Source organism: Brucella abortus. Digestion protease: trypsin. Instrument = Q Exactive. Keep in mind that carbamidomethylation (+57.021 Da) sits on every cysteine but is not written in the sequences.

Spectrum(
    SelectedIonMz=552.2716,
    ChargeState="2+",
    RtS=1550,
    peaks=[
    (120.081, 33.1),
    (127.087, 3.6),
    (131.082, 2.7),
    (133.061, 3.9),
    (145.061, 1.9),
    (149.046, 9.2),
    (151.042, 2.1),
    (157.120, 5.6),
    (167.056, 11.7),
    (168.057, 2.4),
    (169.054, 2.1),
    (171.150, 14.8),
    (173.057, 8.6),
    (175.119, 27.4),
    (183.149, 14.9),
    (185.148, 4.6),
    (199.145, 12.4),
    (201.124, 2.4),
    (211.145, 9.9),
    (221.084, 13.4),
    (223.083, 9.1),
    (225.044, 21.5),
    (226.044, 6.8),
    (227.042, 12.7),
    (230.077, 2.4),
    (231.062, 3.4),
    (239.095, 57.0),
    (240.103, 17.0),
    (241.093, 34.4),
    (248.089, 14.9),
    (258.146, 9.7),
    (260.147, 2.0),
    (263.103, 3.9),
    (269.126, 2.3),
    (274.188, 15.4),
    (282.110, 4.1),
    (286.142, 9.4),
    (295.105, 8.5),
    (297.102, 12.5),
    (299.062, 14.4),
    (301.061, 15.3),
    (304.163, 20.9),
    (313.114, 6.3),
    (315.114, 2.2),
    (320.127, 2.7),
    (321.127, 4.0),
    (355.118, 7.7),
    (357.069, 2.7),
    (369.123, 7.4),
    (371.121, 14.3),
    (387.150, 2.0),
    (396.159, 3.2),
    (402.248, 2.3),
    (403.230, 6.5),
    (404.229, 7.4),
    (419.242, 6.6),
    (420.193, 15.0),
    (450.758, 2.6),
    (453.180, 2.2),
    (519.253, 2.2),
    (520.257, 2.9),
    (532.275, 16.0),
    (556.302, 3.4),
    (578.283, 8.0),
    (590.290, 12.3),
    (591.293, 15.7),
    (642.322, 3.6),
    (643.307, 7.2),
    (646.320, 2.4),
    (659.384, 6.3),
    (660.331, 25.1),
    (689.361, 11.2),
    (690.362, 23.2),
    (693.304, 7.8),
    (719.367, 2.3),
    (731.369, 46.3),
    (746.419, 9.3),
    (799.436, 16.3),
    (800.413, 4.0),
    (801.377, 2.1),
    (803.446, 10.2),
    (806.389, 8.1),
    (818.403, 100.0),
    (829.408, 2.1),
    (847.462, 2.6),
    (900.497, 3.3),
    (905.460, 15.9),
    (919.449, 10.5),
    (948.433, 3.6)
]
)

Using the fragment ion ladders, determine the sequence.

Precursor at m/z 552.2716 and 2+, hence neutral mass 1102.529 Da.

Here is the y series, read from the C-terminus and starting from water plus a proton (19.018):
y1 175.119: +156.101 = R
y2 274.188: +99.069 = V
y3 403.230: +129.042 = E
y4 532.275: +129.045 = E
y5 660.331: +128.056 = Q
y6 731.369: +71.038 = A
y7 818.403: +87.034 = S
Taking the last y ion from MH+ leaves 285.13 = perhaps E + R, or V + W (order unknown)

b ladder as read from the N-terminus, with a proton (1.007) as the base:
b2 173.057: +172.050 = perhaps D + G (order unknown)
b3 286.142: +113.085 = L/I

Putting the steps together: [172.050 Da]LSAQEEVR. This is not a full sequence. L = Leu or Ile.

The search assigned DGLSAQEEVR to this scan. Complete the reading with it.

DG accounts for the 172.050 gap (calc. 172.048).
Calculated mass 1102.525 Da; observed 1102.529 Da.

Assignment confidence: very high
Peak identities: 145.061 [a_2], 173.057 [b_2], 175.119 [y_1], 258.146 [a_3], 274.188 [y_2], 286.142 [b_3], 387.150 [internal-QEE], 403.230 [y_3], 532.275 [y_4], 642.322 [y_5-H2O], 643.307 [y_5-NH3], 660.331 [y_5], 731.369 [y_6], 801.377 [y_7-NH3], 818.403 [y_7]